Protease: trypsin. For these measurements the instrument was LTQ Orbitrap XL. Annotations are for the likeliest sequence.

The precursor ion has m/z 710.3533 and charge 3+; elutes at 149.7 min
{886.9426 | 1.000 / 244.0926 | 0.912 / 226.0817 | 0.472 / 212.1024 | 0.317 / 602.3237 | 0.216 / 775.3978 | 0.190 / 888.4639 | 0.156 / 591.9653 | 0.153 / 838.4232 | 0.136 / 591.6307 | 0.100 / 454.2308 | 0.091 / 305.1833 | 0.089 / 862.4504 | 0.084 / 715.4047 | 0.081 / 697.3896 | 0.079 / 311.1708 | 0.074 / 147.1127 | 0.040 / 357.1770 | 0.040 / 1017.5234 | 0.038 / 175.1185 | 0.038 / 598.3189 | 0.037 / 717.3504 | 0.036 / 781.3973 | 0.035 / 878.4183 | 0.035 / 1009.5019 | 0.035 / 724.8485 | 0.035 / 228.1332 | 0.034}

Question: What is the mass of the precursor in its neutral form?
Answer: Computed: 2128.038 Da. Method: (m/z − 1.00728) × 3.

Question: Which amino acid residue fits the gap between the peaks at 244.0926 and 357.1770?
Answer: The residue mass of leucine or isoleucine (L/I) is 113.0841, which matches the gap of 113.0844.

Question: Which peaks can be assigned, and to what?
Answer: y1 = 147.1127, y3 = 305.1833, y8 = 862.4504, y13²⁺ = 724.8485, y14²⁺ = 781.3973, y15²⁺ = 838.4232, y16²⁺ = 886.9426, y16³⁺ = 591.6307, b2 = 244.0926, b3 = 357.1770, b4 = 454.2308, b2-H2O = 226.0817, int. PN = 212.1024, int. NI = 228.1332, y16³⁺+i = 591.9653

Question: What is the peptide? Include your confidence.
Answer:
  ENIPNINSTHFSVEEISAK [high]